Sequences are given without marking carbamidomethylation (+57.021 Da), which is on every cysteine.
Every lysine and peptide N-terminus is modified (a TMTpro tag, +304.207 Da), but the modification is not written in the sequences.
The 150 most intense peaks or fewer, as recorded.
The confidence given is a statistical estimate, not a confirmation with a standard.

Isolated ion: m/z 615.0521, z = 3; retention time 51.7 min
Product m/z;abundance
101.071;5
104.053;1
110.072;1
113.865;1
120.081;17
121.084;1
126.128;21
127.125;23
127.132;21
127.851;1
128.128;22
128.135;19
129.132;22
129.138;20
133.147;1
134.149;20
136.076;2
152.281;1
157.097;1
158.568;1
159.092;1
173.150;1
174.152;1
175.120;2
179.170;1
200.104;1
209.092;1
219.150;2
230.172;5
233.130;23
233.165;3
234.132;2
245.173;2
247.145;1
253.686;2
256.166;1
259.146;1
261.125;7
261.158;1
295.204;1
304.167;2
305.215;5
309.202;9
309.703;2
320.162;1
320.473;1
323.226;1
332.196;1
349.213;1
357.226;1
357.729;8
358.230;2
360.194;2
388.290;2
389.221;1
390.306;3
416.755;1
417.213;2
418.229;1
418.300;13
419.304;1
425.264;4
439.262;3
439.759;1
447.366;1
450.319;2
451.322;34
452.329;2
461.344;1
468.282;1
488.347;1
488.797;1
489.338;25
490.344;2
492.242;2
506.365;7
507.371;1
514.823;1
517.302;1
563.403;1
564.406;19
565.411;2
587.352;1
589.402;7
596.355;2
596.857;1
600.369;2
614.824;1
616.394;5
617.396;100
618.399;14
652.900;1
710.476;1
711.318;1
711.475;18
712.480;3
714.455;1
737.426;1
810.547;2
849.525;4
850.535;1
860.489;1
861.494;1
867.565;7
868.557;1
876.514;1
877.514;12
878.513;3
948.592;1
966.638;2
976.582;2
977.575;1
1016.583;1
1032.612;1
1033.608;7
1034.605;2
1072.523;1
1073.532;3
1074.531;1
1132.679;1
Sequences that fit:
1. LAQPYVGVFLK	0.99
Modified residues: only the fixed ones
Intensity explained: 84%
Bonds covered: 10 of 10
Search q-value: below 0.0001
Observed mass: 1842.134 Da
Assigned peaks: 451.322 [y1], 564.406 [y2], 711.475 [y3], 810.547 [y4], 867.565 [y5], 966.638 [y6], 418.300 [b1], 489.338 [b2], 617.396 [b3], 714.455 [b4], 877.514 [b5], 976.582 [b6], 1033.608 [b7], 1132.679 [b8], 600.369 [b3-NH3], 860.489 [b5-NH3], 1016.583 [b7-NH3], 390.306 [a1], 461.344 [a2], 589.402 [a3], 849.525 [a5], 948.592 [a6], 157.097 [internal VG], 200.104 [internal AQ], 219.150 [internal VF-CO], 233.130 [internal PY-CO], 247.145 [internal VF], 256.166 [internal VGV], 261.125 [internal PY], 304.167 [internal GVF], 320.162 [internal YVG], 360.194 [internal PYV], 417.213 [internal PYVG], 101.071 [imm. Q], 120.081 [imm. F], 136.076 [imm. Y], 305.215 [intact tag], 126.128 [reporter], 127.125 [reporter], 127.132 [reporter], 128.128 [reporter], 128.135 [reporter], 129.132 [reporter], 129.138 [reporter], 133.147 [reporter], 134.149 [reporter], 121.084 [imm. F iso1], 234.132 [internal PY-CO iso1], 419.304 [b1 iso1], 452.329 [y1 iso1], 490.344 [b2 iso1], 565.411 [y2 iso1], 618.399 [b3 iso1], 712.480 [y3 iso1], 850.535 [a5 iso1], 861.494 [b5-NH3 iso1], 878.513 [b5 iso1], 1034.605 [b7 iso1]

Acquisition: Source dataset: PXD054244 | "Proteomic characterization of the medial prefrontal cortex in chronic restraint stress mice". Organism of origin: Mus musculus. Sample details: material: medial prefrontal cortex. Proteins were digested with trypsin. Mass spectrometer: Orbitrap Fusion Lumos.